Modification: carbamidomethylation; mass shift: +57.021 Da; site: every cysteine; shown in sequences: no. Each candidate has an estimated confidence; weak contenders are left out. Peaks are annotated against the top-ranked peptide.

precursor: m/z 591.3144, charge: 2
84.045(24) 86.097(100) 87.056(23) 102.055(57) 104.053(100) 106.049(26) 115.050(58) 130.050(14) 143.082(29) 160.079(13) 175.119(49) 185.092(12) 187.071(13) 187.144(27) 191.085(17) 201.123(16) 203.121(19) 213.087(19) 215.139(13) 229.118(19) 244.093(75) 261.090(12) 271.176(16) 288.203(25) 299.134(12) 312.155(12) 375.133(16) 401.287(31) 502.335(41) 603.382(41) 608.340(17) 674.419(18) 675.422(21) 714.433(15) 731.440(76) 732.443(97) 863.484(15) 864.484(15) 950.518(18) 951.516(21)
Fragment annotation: 608.340: y6; 86.097: immonium L/I; 104.053: immonium M
Putative peptide: MTDLIGGLFSK - 60%; or other - 40%
Precursor neutral mass: 1180.614 Da

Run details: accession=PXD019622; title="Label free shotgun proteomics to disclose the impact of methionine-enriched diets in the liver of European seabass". The material is from Dicentrarchus labrax. The sample: material: liver; time: 85 days of feeding. The peptides come from proteins digested with trypsin. The measurements were made on Q Exactive.